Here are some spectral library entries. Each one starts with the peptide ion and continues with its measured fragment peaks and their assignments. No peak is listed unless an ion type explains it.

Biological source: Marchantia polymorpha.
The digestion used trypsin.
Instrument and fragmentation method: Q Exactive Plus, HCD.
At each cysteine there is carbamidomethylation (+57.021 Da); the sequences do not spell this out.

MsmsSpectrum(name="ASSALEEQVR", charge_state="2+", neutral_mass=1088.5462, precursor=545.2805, peakList=[
    (101.071,3,"Q immonium"),
    (102.055,5,"E immonium"),
    (131.081,29,"a2"),
    (141.065,9,"b2-H2O"),
    (158.092,4,"y1-NH3"),
    (159.076,34,"b2"),
    (175.119,27,"y1"),
    (215.138,7,"int LE-CO"),
    (228.097,42,"b3-H2O"),
    (243.133,8,"int LE"),
    (246.108,13,"b3"),
    (254.150,13,"int SAL-H2O"),
    (272.160,6,"int SAL"),
    (274.187,8,"y2"),
    (299.134,24,"b4-H2O"),
    (314.171,3,"int ALE"),
    (317.144,10,"b4"),
    (387.208,10,"y6^2"),
    (402.243,18,"y3"),
    (457.240,13,"y8-H2O^2"),
    (531.288,44,"y4"),
    (642.319,7,"y5-H2O"),
    (643.308,4,"y5-NH3"),
    (660.330,100,"y5"),
    (773.413,77,"y6"),
    (844.451,30,"y7"),
    (931.483,39,"y8")
])
ID confidence: 99%

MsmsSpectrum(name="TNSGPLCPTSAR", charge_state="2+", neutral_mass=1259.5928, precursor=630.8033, peakList=[
    (175.118,27,"y1"),
    (216.097,41,"b2"),
    (451.230,32,"y8^2"),
    (479.744,14,"y9^2"),
    (514.257,14,"y5-NH3"),
    (531.287,100,"y5"),
    (691.321,47,"y6"),
    (804.408,13,"y7"),
    (901.456,57,"y8"),
    (958.472,34,"y9"),
    (1045.501,65,"y10")
])
ID confidence: 99%

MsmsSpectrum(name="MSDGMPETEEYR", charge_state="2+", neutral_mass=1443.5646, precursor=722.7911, peakList=[
    (104.053,21,"M immonium"),
    (136.076,6,"Y immonium"),
    (175.119,13,"y1"),
    (191.086,6,"a2"),
    (219.082,5,"b2"),
    (260.088,10,"int SDG"),
    (338.182,6,"y2"),
    (391.128,12,"b4"),
    (462.210,14,"y7^2"),
    (522.173,5,"b5"),
    (697.315,11,"y5"),
    (826.362,6,"y6"),
    (906.393,4,"y7-NH3"),
    (923.410,100,"y7"),
    (1111.480,6,"y9"),
    (1226.500,6,"y10"),
    (1313.541,7,"y11")
])
ID confidence: 99%